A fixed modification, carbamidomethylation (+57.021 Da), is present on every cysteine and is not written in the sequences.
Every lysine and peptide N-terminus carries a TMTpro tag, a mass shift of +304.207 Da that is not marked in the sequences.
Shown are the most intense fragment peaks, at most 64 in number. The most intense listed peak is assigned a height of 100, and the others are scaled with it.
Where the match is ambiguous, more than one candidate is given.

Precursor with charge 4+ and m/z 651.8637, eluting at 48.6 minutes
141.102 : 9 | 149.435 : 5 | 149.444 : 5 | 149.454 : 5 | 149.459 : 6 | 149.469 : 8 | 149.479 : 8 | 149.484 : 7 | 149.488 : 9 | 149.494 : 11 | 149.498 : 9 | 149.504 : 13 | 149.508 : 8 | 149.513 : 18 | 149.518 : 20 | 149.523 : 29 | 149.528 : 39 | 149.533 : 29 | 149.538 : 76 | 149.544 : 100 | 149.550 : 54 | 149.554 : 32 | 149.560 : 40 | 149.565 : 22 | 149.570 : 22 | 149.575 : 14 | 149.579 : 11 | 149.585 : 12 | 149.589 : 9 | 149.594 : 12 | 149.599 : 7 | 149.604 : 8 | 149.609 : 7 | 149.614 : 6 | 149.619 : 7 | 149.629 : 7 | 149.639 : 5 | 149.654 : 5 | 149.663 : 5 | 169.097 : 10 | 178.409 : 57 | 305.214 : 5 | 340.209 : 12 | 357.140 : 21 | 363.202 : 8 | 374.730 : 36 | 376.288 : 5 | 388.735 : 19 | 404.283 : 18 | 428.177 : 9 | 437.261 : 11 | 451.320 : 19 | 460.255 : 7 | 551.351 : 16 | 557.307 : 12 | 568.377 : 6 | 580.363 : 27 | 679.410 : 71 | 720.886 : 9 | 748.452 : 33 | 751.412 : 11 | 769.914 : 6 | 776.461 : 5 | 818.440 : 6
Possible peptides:
1. VFQPPPPPPPAPSGDAPAEK (90%)
Chemical formula: C109[13C]14H188N24[15N]4O33
Monoisotopic mass: 2603.4245 Da
Backbone bonds with an ion: 8 of 19
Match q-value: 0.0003
Source protein: Neurabin-2 (PPP1R9B, Q96SB3)
Protein positions: 250-269
Order not shown by the fragments: P9-A16, P17-A18
Labelled peaks: 305.214 tag ion, 357.140 int PSGD, 363.202 int PPPA, 374.730 y_4++, 376.288 a_1, 404.283 b_1, 428.177 int PSGDA, 451.320 y_1, 460.255 int PPPPA, 551.351 b_2, 557.307 int PPPPPA, 580.363 y_2, 679.410 b_3, 720.886 y_12++, 748.452 y_4, 776.461 b_4

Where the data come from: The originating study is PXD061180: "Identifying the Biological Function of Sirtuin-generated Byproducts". This sample is of Homo sapiens origin. Experimental condition: strain: HCT116; material: cell lysate; extract: soluble fraction after 48-58 °C heat gradient; multiplexed treatments: water control, O-acetyl-ADP-ribose, ADP-ribose, nicotinamide, NAD, AMP (1 mM each). The peptides result from digestion with trypsin. The instrument in this experiment was Orbitrap Fusion Lumos; ions were fragmented by HCD.